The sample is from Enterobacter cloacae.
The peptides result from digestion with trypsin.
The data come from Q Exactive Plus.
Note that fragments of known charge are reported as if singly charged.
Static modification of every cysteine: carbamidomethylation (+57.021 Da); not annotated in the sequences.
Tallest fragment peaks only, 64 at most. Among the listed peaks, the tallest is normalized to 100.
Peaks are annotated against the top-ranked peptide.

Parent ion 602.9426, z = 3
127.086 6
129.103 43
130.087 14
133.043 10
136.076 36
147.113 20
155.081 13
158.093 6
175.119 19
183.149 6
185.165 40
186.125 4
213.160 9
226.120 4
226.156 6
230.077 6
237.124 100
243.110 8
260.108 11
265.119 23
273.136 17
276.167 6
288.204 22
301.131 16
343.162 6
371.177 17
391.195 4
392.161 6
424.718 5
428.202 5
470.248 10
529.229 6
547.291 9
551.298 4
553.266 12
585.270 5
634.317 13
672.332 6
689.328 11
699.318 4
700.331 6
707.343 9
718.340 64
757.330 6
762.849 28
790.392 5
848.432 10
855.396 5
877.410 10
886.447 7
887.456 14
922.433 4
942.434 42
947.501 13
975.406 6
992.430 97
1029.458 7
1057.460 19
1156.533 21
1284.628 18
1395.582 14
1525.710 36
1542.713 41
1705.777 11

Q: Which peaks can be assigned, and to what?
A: a2 (237.124), y6 (718.340), y8 (942.434), y13 (1542.713), imm(Y) (136.076), y13-H2O++ (762.849), b2 (265.119), y2 (288.204), y10 (1156.533), y1 (175.119), y9 (1057.460), y11 (1284.628), y14 (1705.777), y12++ (707.343), y9++ (529.229), y1-NH3 (158.093), y6-H2O (700.331), y7 (855.396), y7++ (428.202)

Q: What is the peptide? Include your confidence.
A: TYEEKVDSHN[+0.9840]GEELR - 85%

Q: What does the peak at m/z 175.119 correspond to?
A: m/z 175.119 represents y1, namely the last residue (R), charge 1+.

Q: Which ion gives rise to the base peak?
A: mz=237.124; ion=a2; description=the first 2 residues (TY), charge 1+, minus CO

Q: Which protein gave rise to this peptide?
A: Phosphoribosylformylglycinamidine synthase (purL, A0AAW6NS04), residues 391 to 405; it is shared, with other genes numbering 1.

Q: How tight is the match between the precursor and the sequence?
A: Error -0.5 ppm vs. calculated m/z 602.9429.